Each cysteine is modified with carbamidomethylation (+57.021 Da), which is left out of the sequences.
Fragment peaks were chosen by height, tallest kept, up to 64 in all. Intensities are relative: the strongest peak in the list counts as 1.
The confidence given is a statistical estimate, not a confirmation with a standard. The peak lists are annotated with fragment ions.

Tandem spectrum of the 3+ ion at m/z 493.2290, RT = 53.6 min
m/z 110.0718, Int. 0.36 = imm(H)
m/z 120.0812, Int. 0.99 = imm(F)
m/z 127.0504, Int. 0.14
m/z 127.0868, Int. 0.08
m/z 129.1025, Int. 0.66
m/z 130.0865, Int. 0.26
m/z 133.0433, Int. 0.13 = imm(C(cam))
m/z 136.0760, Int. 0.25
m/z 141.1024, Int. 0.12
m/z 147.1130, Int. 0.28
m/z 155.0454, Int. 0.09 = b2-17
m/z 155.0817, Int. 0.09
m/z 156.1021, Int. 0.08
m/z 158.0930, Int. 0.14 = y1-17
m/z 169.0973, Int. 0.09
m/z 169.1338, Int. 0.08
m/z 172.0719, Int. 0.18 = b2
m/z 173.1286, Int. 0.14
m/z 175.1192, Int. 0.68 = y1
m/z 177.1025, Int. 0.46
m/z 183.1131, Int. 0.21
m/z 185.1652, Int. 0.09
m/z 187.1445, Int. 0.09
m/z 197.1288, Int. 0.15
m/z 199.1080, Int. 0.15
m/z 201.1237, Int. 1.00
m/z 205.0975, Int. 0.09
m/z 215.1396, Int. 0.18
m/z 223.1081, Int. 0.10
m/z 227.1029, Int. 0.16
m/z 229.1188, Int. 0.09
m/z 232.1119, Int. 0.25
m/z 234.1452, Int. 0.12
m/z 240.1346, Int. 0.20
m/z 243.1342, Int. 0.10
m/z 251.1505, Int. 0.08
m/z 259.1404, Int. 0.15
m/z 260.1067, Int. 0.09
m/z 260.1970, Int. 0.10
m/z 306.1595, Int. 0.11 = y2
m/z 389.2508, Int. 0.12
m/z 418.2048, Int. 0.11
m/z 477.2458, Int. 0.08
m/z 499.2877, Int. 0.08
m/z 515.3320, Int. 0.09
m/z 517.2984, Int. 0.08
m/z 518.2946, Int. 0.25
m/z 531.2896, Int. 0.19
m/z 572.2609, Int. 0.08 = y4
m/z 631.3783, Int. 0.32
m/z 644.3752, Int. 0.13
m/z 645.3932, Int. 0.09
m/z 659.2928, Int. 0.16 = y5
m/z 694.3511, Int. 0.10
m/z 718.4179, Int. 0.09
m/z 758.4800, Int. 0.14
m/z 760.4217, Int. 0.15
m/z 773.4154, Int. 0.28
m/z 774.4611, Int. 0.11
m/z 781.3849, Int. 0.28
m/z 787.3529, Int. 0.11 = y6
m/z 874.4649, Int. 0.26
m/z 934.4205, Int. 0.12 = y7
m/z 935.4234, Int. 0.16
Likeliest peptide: GNICVFQSHEMR
How sure: 0.99
Other possibilities: none
PTMs: only the fixed ones; Elemental formula: C61H96N20O19S2; Theoretical neutral mass: 1476.6602 Da; Explained intensity: 25%; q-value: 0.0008; Source protein: Oxygen-regulated protein 1 (Rp1, A0A140LHJ6); Position in protein: 595-606
Probable second peptide in the scan: AGPELELTR (2+), giving y3 389.2508, y4 518.2946, y5 631.3783, y6 760.4217

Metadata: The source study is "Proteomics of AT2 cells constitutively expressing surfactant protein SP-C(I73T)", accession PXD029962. Taxonomy: Mus musculus. Recorded for this sample: strain: C57BL/6J; material: isolated lung alveolar type 2 cells; genotype: Sftpc I73T knock-in (I73T/CreERT). Digestion: trypsin. The instrument was Q Exactive HF, and the fragmentation method was HCD.